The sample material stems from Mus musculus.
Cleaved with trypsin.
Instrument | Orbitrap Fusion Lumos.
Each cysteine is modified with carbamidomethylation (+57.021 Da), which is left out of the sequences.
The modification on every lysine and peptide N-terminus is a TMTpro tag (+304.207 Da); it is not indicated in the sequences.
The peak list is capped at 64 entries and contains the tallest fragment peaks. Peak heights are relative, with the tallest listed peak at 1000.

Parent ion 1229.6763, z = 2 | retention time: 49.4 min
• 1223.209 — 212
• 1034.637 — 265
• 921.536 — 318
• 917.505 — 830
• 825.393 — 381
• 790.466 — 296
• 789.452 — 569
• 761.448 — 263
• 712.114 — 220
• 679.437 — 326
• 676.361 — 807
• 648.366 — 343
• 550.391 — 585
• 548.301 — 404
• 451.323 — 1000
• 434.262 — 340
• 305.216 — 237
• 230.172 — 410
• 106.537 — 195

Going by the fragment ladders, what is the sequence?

Precursor: m/z 1229.6763; charge: 2+; neutral mass: 2457.338 Da.

y series, C-terminal residue first, counted from water plus a proton (19.018):
y1 451.323: +432.305 = K(+304.21)
y2 550.391: +99.068 = V
y3 679.437: +129.046 = E
y5 921.536: +242.099 = maybe N + Q; order not shown
y6 1034.637: +113.101 = L/I
Subtract the last y ion from the whole peptide (MH+): 1423.71 = residues left unassigned

The b ions, taken from the N-terminus, build up from a proton (1.007):
b1 434.262: +433.255 = E with the terminal +304.21
b2 548.301: +114.039 = N
b3 676.361: +128.060 = Q
b4 789.452: +113.091 = L/I
b5 917.505: +128.053 = Q

Joining the ladders at b 917.505 and y 1034.637: 507.21 = residues left unassigned

Partial sequence: ENQLQ{507.21}L{242.099}EVK. Leu and Ile weigh the same, so both are written L.

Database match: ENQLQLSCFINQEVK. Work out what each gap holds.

507.21 Da is LSC(cam)F, whose residues add up to 507.215.
242.099 Da is NQ, whose residues add up to 242.102.
The peptide's calculated mass is 2457.318 Da.

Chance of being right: 99%
Fragment ions: 451.323 y1, 550.391 y2, 679.437 y3, 921.536 y5, 1034.637 y6, 434.262 b1, 548.301 b2, 676.361 b3, 789.452 b4, 917.505 b5, 790.466 y4-17, 648.366 a3, 761.448 a4, 305.216 cleaved tag